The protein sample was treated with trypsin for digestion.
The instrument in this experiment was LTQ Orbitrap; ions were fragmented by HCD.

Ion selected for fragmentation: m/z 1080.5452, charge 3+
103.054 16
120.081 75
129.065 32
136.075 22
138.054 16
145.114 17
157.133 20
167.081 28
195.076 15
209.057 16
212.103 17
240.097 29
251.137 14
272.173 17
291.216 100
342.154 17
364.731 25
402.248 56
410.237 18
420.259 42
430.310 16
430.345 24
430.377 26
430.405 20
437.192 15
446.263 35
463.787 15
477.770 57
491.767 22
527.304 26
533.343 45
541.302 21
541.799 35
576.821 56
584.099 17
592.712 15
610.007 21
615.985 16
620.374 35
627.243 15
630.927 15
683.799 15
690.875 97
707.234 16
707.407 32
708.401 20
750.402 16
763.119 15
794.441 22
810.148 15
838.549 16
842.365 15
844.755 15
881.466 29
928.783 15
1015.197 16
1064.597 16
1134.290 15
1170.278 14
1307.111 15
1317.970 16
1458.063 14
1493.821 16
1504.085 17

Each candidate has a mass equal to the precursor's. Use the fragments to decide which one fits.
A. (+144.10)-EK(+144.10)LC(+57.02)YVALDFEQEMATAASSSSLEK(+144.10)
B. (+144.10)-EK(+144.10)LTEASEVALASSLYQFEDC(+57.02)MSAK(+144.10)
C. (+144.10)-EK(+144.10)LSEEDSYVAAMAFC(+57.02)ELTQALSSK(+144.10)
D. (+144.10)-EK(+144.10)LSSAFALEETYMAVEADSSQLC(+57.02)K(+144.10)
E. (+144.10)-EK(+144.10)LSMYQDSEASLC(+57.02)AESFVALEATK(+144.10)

Option A, (+144.10)-EK(+144.10)LC(+57.02)YVALDFEQEMATAASSSSLEK(+144.10). Count the b and y ions that match: 12 for A, 1 for B, 1 for C, 2 for D and 1 for E.

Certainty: high
Fragment assignments:
y(1) 291.216
y(2) 420.259
y(3) 533.343
y(4) 620.374
y(5) 707.407
y(6) 794.441
y(7) 881.466
b(4)²⁺ 410.237
b(5)²⁺ 491.767
b(6)²⁺ 541.302
b(7)²⁺ 576.821
b(9)²⁺ 690.875
y(2)-H2O 402.248
immonium F 120.081
immonium Y 136.075